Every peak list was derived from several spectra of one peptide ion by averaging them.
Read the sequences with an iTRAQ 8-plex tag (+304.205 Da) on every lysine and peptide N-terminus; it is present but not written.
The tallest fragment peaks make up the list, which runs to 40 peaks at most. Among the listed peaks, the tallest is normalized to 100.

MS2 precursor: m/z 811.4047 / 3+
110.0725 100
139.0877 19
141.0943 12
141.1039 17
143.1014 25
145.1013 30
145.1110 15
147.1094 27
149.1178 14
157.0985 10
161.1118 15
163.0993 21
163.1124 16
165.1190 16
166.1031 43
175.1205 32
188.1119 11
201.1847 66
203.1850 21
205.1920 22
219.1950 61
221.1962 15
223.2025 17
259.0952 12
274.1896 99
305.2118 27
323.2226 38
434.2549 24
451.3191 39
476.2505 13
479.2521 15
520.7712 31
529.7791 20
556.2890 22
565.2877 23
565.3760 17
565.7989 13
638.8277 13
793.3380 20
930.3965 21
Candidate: ELGHSETAFLLHSDDSDVR (99%)
Modified residues: only the fixed ones
Elemental formula: C97[13C]7H162N29[15N]O37
Theoretical neutral mass: 2431.1922 Da
Matched intensity: 44%
From protein: Uncharacterized isomerase YddE (yddE, P37757)
Position in protein: 41-59
Organism: Escherichia coli
Stretches of unproven order: L2-E6, S13-D15, S16-D17
Ion assignments:
- imm H, 110.0725
- y2+, 274.1896
- y1+, 175.1205
- b7-H2O++, 520.7712
- intact tag, 305.2118
- b1+, 434.2549
- b8++, 565.2877
- b8-H2O++, 556.2890
- y8+, 930.3965
- y7+, 793.3380
- b7++, 529.7791
- b6++, 479.2521
- b8++ isotope, 565.7989
- y4+, 476.2505
- b9++, 638.8277

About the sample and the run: The sample is from Escherichia coli. Fragment ions were generated by HCD.